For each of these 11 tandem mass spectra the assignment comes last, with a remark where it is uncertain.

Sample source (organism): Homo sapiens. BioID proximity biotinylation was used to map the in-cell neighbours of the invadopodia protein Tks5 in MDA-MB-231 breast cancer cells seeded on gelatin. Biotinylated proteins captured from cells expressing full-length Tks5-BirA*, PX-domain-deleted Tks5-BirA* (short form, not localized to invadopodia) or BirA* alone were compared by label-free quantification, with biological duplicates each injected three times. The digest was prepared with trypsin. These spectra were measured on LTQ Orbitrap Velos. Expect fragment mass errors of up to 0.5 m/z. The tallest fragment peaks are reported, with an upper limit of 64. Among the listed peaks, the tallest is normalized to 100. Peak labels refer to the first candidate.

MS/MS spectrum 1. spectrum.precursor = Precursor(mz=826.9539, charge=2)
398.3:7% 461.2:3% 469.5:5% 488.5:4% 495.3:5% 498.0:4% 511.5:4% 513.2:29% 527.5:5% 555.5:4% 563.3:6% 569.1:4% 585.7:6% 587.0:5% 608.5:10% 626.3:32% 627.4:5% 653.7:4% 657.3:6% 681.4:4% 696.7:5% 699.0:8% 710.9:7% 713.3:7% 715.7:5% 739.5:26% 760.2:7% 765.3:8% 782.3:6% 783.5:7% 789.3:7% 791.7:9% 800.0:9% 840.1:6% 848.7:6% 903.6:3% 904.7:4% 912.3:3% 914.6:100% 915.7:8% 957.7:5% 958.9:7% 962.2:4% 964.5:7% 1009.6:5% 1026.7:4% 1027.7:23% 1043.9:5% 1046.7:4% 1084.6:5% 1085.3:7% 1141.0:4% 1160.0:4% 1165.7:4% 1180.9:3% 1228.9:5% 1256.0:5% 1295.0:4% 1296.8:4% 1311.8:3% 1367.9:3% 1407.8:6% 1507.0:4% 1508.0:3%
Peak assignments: 488.5 y4+, 914.6 y8+, 1027.7 y9+ +L, 398.3 b3+ +[+26.0157]-ELE, 513.2 b4+ +D, 626.3 b5+ +L, 739.5 b6+ +L, 1165.7 b10+, 1407.8 b12+ +EL, 1507.0 b13+ +V, 1009.6 y9-H2O+, 495.3 b4-H2O+, 608.5 b5-H2O+, 627.4 b5+ M+1, 915.7 y8+ M+1, 1508.0 b13+ M+1
What it could be:
1. [+26.0157]-ELEDLLSPLEELVK [0.90]
Error: +0.7 ppm
Matched intensity: 52%

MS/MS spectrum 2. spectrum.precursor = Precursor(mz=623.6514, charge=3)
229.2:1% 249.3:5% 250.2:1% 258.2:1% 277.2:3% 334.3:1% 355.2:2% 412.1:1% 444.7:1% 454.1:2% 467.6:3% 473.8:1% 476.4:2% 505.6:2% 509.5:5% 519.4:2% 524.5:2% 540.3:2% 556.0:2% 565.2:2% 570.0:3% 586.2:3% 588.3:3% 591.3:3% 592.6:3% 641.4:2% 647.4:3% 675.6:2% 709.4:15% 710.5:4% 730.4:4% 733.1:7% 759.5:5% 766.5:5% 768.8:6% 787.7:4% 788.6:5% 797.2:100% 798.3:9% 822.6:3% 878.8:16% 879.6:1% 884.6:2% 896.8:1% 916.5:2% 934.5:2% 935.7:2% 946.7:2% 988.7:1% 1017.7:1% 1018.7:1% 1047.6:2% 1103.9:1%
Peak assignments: 709.4 y6+, 822.6 y7+ +L, 935.7 y8+ +L, 675.6 y11++ +DIE[+57.0215], 733.1 y12++ +D, 797.2 y14++ +GA, 878.8 y15++ +Y, 586.2 y15+++, 277.2 b2+ +IY, 524.5 b9++, 759.5 y13-H2O++, 730.4 b7-H2O+, 249.3 a2+, 710.5 y6+ M+1
What it could be:
1. IYGADDIE[+57.0215]LLPEAQHK [0.45]
2. IYGADD[+57.0215]IELLPEAQHK [0.20]
3. IYGAD[+57.0215]DIELLPEAQHK [0.10]
4. another sequence or form [0.25]

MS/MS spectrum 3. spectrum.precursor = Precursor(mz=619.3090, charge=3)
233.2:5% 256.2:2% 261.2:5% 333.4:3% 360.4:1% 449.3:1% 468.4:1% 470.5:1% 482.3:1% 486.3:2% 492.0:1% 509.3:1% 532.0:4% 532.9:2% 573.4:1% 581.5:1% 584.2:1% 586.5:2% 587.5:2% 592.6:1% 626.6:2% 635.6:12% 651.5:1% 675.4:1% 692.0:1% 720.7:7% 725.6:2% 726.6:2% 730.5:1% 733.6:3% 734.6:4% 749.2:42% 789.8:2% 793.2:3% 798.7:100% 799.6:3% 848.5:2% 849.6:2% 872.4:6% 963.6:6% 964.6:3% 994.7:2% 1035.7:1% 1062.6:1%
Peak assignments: 635.6 y10++, 749.2 y13++ +GGI, 798.7 y14++ +V, 872.4 y15++ +F, 261.2 b2+ +IF, 233.2 a2+
What it could be:
1. IFVGGIPHNC[+57.0215]GE[+57.0215]TELR [0.35]
2. IFVGGIPHNC[+57.0215]GETE[+57.0215]LR [0.35]
3. another sequence or form [0.30]

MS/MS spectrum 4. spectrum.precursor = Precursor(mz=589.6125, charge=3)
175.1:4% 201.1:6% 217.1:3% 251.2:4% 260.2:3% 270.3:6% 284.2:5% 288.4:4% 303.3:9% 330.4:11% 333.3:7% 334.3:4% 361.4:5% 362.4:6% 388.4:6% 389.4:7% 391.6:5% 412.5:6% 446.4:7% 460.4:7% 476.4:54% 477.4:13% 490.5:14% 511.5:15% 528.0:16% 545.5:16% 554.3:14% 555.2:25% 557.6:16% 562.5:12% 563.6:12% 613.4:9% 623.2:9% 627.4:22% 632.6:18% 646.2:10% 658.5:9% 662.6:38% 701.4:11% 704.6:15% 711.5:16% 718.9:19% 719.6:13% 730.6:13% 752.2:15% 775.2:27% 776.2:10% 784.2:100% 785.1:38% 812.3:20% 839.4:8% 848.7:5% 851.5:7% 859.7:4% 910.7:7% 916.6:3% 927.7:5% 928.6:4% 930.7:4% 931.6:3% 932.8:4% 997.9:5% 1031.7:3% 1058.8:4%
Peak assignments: 175.1 y1+ +R, 288.4 y2+ +L, 389.4 y3+ +T, 476.4 y4+ +S, 704.6 y6+ +DI, 851.5 y7+ +M[+15.9949], 490.5 y8++ +K, 555.2 y9++ +E, 662.6 y11++ +SQ, 784.2 y13++ +S[+27.9949]Q, 848.7 y14++ +E, 201.1 b2+ +AE, 330.4 b6++, 916.6 b8+ +EK, 646.2 b11++ +M[+15.9949]DI, 270.3 y2-H2O+, 477.4 y4+ M+1
What it could be:
1. AES[+27.9949]QSQEKM[+15.9949]DISTLR [0.80]
2. AESQS[+27.9949]QEKM[+15.9949]DISTLR [0.05]
3. another sequence or form [0.15]

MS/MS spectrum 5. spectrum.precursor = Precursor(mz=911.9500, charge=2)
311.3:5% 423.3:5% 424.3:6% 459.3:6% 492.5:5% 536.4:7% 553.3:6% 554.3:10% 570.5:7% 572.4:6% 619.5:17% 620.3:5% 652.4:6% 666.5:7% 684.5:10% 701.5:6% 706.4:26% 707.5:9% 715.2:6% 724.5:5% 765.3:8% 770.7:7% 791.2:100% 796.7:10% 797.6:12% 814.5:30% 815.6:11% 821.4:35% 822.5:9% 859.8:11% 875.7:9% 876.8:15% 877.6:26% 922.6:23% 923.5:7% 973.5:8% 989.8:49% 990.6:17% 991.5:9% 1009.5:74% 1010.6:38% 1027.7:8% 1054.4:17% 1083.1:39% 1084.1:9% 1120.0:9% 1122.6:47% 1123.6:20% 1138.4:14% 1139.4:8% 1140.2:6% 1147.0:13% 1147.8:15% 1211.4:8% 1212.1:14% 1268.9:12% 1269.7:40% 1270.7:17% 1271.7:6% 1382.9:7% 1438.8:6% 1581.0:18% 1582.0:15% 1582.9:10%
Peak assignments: 619.5 y7+, 706.4 y8+ +S, 821.4 y9+ +N[+0.9840], 922.6 y10+ +T, 1009.5 y11+ +S, 1122.6 y12+ +I, 1269.7 y13+ +F, 1382.9 y14+ +L, 1581.0 y16+ +PT, 791.2 y16++, 554.3 b5+, 701.5 b6+ +F, 814.5 b7+ +I, 423.3 b4-H2O+, 424.3 b4-NH3+, 536.4 b5-H2O+, 684.5 b6-NH3+, 797.6 b7-NH3+, 620.3 y7+ M+1, 707.5 y8+ M+1, 815.6 b7+ M+1, 822.5 y9+ M+1, 923.5 y10+ M+1, 1010.6 y11+ M+1, 1123.6 y12+ M+1, 1270.7 y13+ M+1, 1582.0 y16+ M+1
What it could be:
1. NQPTLFISTN[+0.9840]SGASAASR [0.95]
Formula: C76H123N23O29
Error: -0.1 ppm
Matched intensity: 59%

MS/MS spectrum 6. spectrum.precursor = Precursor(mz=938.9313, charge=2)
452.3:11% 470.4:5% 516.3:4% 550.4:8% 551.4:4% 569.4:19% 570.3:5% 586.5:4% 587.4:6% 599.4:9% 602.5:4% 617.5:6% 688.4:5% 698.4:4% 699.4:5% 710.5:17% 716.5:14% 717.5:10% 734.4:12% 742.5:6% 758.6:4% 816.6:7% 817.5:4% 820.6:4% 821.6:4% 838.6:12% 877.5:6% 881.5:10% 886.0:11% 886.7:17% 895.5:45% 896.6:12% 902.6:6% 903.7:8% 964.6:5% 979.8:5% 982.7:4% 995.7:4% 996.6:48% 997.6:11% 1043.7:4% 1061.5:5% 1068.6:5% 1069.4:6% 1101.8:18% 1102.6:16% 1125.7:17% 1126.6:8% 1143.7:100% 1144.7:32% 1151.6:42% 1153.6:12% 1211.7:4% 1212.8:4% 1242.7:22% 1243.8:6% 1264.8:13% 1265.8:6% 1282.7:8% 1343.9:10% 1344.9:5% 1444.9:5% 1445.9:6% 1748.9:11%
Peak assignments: 550.4 y4+, 710.5 y5+ +C[+57.0215], 838.6 y6+ +Q, 895.5 y7+ +G, 996.6 y8+ +T, 1143.7 y9+ +F, 1242.7 y10+ +V, 1343.9 y11+ +T, 1444.9 y12+ +T, 734.4 b7+, 881.5 b8+ +F, 982.7 b9+ +T, 820.6 y6-H2O+, 877.5 y7-H2O+, 1125.7 y9-H2O+, 516.3 b5-H2O+, 617.5 b6-H2O+, 716.5 b7-H2O+, 964.6 b9-H2O+, 896.6 y7+ M+1, 997.6 y8+ M+1, 1144.7 y9+ M+1, 1243.8 y10+ M+1, 1344.9 y11+ M+1
What it could be:
1. FSES[-18.0106]TTVFTGQC[+57.0215]FIDR [0.30]
2. FS[-18.0106]ESTTVFTGQC[+57.0215]FIDR [0.30]
3. FSEST[-18.0106]TVFTGQC[+57.0215]FIDR [0.20]
4. FSE[-18.0106]STTVFTGQC[+57.0215]FIDR [0.10]
5. another sequence or form [0.10]

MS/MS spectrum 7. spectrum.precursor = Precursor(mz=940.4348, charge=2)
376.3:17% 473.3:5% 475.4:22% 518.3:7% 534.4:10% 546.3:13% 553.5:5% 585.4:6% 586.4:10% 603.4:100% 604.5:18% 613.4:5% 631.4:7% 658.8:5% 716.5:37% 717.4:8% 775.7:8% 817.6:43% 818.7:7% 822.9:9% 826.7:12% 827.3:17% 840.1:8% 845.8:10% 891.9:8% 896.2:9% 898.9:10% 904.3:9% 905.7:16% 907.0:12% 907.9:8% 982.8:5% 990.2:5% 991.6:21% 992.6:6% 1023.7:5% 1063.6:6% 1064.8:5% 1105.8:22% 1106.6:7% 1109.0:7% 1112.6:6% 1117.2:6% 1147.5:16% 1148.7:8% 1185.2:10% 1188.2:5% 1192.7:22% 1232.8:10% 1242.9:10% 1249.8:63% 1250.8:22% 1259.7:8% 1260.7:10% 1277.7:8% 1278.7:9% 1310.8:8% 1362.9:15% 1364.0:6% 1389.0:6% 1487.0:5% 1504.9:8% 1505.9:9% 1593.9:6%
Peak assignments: 376.3 y3+ +NSR, 475.4 y4+ +V, 546.3 y5+ +A, 603.4 y6+ +G, 716.5 y7+ +I, 1277.7 b11+, 1504.9 b14+ +GAV, 585.4 y6-H2O+, 586.4 y6-NH3+, 613.4 b5-NH3+, 1147.5 b10-NH3+, 1259.7 b11-H2O+, 604.5 y6+ M+1, 717.4 y7+ M+1, 1148.7 b10-NH3+ M+1, 1505.9 b14+ M+1
What it could be:
1. WTNDLGSNM[+15.9949]T[+27.9949]IGAVNSR [0.70]
2. WTNDLGS[+27.9949]NM[+15.9949]TIGAVNSR [0.15]
3. another sequence or form [0.15]

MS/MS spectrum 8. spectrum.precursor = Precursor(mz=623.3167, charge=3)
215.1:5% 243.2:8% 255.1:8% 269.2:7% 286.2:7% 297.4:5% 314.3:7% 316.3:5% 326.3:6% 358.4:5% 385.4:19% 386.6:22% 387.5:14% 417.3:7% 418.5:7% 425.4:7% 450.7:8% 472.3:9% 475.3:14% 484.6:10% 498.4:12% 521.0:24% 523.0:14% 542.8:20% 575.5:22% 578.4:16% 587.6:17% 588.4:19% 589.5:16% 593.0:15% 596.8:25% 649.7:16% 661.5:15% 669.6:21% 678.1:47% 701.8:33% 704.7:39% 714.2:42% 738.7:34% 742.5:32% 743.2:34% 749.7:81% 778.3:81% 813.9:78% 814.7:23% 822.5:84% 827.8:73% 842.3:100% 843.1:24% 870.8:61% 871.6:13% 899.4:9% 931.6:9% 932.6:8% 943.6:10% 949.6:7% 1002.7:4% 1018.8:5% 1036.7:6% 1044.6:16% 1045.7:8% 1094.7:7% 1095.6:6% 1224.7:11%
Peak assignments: 498.4 y4+, 661.5 y5+ +Y, 678.1 y10++, 778.3 y12++ +AE, 813.9 y13++ +A, 542.8 y13+++, 842.3 y14++ +G, 870.8 y15++ +G, 899.4 y16++ +G, 243.2 b4+, 314.3 b5+ +A, 386.6 b9++, 450.7 b10++ +E, 215.1 a4+, 286.2 a5+, 385.4 y3+ or b6+, 742.5 y11++ or b14++
What it could be:
1. AGGGAAEQEELH[+57.0215]YIPIR [0.35]
2. AGGGAAEQE[+57.0215]ELHYIPIR [0.15]
3. AGGGAAE[+57.0215]QEELHYIPIR [0.15]
4. AGGGAAEQEE[+57.0215]LHYIPIR [0.05]
5. another sequence or form [0.30]

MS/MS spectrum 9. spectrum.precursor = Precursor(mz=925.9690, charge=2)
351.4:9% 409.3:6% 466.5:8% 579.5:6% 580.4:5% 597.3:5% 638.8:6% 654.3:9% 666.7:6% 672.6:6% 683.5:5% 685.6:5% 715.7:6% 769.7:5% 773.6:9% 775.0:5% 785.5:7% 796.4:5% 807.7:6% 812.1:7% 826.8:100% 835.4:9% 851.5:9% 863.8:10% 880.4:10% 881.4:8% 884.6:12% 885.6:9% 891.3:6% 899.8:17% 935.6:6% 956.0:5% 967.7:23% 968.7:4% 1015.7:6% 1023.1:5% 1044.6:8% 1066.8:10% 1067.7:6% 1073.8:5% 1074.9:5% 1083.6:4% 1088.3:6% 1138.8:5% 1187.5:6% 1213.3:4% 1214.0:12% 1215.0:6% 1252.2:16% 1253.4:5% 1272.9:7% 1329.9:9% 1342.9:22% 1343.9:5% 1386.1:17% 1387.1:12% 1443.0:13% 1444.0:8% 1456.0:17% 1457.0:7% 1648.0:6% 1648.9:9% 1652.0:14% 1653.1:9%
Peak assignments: nothing assigned
What it could be: unassigned

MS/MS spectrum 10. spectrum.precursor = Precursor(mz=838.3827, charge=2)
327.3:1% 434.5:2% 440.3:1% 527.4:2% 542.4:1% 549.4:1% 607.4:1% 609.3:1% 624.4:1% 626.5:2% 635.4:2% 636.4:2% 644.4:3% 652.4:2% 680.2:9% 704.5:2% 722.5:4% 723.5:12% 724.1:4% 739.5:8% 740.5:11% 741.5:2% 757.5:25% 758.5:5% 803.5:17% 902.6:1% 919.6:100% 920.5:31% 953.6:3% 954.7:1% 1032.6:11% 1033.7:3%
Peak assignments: 549.4 y4+, 636.4 y5+ +S, 723.5 y6+ +S, 919.6 y8+ +PV, 1032.6 y9+ +I, 724.1 y13++, 644.4 b6+, 757.5 b7+ +I, 953.6 b9+ +PV, 626.5 b6-H2O+, 739.5 b7-H2O+, 740.5 b7-NH3+, 741.5 b7-NH3+ M+1, 758.5 b7+ M+1, 920.5 y8+ M+1, 954.7 b9+ M+1, 1033.7 y9+ M+1
What it could be:
1. NDSPTQ[+0.9840]IPVSSDVC[+57.0215]R [0.55]
2. N[+0.9840]DSPTQIPVSSDVC[+57.0215]R [0.40]

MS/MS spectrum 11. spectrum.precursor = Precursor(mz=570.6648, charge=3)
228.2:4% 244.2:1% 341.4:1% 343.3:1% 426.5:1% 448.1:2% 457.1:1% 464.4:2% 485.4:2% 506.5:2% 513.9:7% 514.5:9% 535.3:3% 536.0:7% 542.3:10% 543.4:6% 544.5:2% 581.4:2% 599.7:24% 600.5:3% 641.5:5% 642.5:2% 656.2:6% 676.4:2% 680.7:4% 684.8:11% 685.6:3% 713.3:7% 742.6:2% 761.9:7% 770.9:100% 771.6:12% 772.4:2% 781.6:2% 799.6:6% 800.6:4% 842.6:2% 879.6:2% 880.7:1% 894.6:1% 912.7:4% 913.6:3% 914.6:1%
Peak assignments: nothing assigned
What it could be: unidentified